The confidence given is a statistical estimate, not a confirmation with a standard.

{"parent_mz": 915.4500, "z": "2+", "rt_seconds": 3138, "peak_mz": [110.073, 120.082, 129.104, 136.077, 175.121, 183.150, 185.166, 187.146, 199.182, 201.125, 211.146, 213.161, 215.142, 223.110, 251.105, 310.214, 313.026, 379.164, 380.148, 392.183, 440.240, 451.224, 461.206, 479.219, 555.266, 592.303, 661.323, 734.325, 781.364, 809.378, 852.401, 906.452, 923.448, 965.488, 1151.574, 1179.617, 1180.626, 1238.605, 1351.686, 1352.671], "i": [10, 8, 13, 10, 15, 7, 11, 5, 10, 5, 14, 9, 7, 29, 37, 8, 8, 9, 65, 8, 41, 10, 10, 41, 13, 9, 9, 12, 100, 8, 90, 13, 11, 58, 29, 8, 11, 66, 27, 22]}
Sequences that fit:
* SYQ[+0.9840]VISWLAPEDHQR - 0.99
Modifications: deamidation on Q3
Chemical formula: C82H120N22O26
Mass error: +6.0 ppm
Bond coverage: 11 of 14
Source protein: UDP-glucuronosyltransferase 3A2 (UGT3A2, Q3SY77)
Protein positions: 73-87
Identified fragments: y1 = 175.121; y3 = 440.240; y4 = 555.266; y6 = 781.364; y7 = 852.401; y8 = 965.488; y9 = 1151.574; y10 = 1238.605; y11 = 1351.686; b2 = 251.105; b3 = 380.148; b4 = 479.219; b5 = 592.303; b4-H2O = 461.206; b6-H2O = 661.323; a2 = 223.110; a4 = 451.224; parent-H2O++ = 906.452; VI-CO internal = 185.166; IS internal = 201.125; VI internal = 213.161; YQ[+0.9840]V internal = 392.183; H immonium = 110.073; Y immonium = 136.077

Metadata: Sample origin: Homo sapiens. Proteins were proteolysed with trypsin. How were the ions fragmented? By HCD.